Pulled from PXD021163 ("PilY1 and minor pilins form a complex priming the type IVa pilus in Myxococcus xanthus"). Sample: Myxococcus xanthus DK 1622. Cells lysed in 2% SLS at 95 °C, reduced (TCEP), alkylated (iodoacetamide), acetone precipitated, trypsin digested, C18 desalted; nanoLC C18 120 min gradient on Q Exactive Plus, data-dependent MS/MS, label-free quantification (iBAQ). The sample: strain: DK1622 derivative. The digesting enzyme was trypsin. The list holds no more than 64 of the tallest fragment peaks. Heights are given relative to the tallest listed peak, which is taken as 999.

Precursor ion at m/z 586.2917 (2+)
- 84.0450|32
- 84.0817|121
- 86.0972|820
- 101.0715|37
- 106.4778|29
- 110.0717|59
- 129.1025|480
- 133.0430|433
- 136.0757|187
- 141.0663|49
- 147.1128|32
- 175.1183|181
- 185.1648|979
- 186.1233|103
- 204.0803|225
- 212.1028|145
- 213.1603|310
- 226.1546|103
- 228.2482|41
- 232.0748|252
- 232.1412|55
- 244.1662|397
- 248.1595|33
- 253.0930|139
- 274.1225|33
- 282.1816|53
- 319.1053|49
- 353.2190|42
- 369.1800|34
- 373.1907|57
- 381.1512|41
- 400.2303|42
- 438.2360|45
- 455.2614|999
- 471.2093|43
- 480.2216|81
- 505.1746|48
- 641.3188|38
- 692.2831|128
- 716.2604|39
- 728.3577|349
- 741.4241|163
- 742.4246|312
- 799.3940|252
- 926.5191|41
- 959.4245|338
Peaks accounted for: y(1)+ (147.1128), y(2)+ (244.1662), y(4)+ (455.2614), y(7)+ (728.3577), y(8)+ (799.3940), y(9)+ (959.4245), y(9)++ (480.2216), b(2)+ (213.1603), b(3)+ (373.1907), y(1)-H2O+ (129.1025), y(2)-H2O+ (226.1546), y(4)-NH3+ (438.2360), y(9)-H2O++ (471.2093), a(2)+ (185.1648), int(C[Carbamidomethyl]A-CO) (204.0803), int(PN) (212.1028), int(C[Carbamidomethyl]A) (232.0748), int(IC[Carbamidomethyl]) (274.1225), int(C[Carbamidomethyl]AS) (319.1053), imm K-NH3 (84.0817), imm L/I (86.0972), imm C(cam) (133.0430)
What it could be:
1. VIC[Carbamidomethyl]ASADPNPK [near certain]
PTMs: carbamidomethylation on C3
Elemental formula: C49H82N14O17S
Explained intensity: 77%
Bonds covered: 6 of 10
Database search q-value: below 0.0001
Protein's organism: Myxococcus xanthus
Measured neutral mass: 1170.569 Da
Stretches of unproven order: V1-I2, S5-D7, P8-N9